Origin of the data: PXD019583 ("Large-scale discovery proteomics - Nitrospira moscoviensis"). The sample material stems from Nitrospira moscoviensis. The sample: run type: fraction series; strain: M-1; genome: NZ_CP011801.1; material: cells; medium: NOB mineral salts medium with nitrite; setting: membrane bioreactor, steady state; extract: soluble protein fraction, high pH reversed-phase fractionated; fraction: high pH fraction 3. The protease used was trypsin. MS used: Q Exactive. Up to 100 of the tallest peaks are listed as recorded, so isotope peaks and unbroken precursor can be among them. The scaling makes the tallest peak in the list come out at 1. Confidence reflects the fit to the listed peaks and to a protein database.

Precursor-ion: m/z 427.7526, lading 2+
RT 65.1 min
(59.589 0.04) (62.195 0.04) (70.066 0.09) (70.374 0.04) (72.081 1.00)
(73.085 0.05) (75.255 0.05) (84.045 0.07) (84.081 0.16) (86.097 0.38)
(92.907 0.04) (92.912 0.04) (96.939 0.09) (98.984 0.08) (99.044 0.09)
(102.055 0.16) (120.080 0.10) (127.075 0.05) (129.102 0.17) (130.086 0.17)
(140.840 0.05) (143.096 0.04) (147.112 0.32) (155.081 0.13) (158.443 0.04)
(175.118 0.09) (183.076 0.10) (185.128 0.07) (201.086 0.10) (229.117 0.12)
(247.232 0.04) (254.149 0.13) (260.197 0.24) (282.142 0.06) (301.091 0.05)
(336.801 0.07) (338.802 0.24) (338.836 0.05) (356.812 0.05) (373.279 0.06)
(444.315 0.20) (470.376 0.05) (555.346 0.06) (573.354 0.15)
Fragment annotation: 147.11 y1, 260.20 y2, 373.28 y3, 444.32 y4, 573.35 y5, 183.08 b2, 282.14 b3, 129.10 y1-H2O, 130.09 y1-NH3, 555.35 y5-H2O, 84.05 a1, 155.08 a2, 254.15 a3, 185.13 int AL, 201.09 int EA, 229.12 int VE, 72.08 imm V, 84.08 imm K-NH3, 86.10 imm L/I, 102.06 imm E, 73.09 imm V 13C
Shortlist:
1. [Gln->pyro-Glu]-QAVEALLK: almost certain, 99%
Modified residues: cyclisation to pyroglutamate on the N-terminus | Formula: C39H67N9O12 | Share of listed intensity explained: 72% | Bond coverage: 6 of 7 | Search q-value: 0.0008 | Neutral mass: 853.491 Da | Order not shown by the fragments: Q1-A2